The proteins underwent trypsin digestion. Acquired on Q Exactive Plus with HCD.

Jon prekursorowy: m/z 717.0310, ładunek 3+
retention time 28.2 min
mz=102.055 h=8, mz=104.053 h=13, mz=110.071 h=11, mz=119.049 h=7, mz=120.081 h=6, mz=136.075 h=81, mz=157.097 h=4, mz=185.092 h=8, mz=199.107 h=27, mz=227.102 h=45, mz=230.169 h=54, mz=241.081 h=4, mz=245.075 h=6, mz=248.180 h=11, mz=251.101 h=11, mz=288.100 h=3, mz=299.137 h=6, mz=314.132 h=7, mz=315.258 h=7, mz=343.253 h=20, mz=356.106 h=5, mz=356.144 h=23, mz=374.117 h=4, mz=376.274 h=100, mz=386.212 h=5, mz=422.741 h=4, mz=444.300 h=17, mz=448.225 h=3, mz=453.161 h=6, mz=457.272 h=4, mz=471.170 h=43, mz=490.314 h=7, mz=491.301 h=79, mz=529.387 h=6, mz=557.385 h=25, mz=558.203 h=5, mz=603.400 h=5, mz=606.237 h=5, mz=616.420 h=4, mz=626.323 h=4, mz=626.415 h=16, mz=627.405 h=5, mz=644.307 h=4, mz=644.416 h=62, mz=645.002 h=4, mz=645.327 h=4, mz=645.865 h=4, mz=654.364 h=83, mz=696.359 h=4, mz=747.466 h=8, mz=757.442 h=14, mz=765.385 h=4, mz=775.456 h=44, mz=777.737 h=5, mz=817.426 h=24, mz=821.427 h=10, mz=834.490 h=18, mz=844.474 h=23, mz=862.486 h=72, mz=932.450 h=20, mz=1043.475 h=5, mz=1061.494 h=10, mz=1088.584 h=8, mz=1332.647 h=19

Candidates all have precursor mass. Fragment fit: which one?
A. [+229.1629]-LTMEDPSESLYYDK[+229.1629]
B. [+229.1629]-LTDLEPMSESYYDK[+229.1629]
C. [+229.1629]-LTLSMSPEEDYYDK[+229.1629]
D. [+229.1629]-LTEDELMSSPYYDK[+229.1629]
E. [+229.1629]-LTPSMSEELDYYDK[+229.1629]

C - [+229.1629]-LTLSMSPEEDYYDK[+229.1629].

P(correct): 0.99
Assignments:
102.055 → imm E
104.053 → imm M
136.075 → imm Y
157.097 → int SP-CO
185.092 → int SP
199.107 → int PE-CO
227.102 → int PE
230.169 → intact tag
245.075 → int ED
314.132 → int SPE
315.258 → a1
343.253 → b1
356.106 → int EED-H2O
356.144 → int PEE
374.117 → int EED
376.274 → y1
444.300 → b2
471.170 → int PEED
491.301 → y2
529.387 → a3
557.385 → b3
616.420 → a4
644.416 → b4
654.364 → y3
747.466 → a5
757.442 → b5-H2O
775.456 → b5
817.426 → y4
834.490 → a6
844.474 → b6-H2O
862.486 → b6
932.450 → y5
1043.475 → y6-H2O
1061.494 → y6
1088.584 → b8
1332.647 → b10